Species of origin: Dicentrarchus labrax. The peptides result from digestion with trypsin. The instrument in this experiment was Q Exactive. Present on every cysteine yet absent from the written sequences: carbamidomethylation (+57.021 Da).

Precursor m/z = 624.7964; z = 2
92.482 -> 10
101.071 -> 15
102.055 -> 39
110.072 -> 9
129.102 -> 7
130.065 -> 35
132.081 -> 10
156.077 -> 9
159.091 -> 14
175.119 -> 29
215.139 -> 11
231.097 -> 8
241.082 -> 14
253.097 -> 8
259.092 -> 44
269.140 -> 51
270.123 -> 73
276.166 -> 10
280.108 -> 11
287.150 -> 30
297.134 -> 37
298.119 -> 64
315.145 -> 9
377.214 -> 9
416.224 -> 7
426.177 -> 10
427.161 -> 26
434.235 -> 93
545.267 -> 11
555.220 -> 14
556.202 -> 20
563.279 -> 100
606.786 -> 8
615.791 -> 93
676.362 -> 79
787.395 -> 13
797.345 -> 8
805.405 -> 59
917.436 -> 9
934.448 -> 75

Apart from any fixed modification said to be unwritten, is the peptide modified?
None to report.

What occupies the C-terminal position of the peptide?
R = arginine.

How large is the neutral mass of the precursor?
By the relation M = (m/z − 1.00728) × 2, M is 1247.578 Da.

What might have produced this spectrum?
QWEELEGTTR [firm]

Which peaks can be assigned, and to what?
101.071 a1, 102.055 imm(E), 159.091 imm(W), 175.119 y1, 231.097 internal-EE-CO, 241.082 internal-EE-H2O, 259.092 internal-EE, 276.166 y2, 287.150 a2, 297.134 b2-H2O, 298.119 b2-NH3, 315.145 b2, 377.214 y3, 416.224 y4-H2O, 426.177 b3-H2O, 427.161 b3-NH3, 434.235 y4, 545.267 y5-H2O, 555.220 b4-H2O, 556.202 b4-NH3, 563.279 y5, 615.791 parent-H2O++, 676.362 y6, 787.395 y7-H2O, 797.345 b6-H2O, 805.405 y7, 934.448 y8

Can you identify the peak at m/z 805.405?
m/z: 805.405 | Ion: y7 | Description: the last 7 residues (ELEGTTR), charge 1+

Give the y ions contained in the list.
y1, y2, y3, y4, y5, y6, y7 and y8.

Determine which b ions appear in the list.
b2.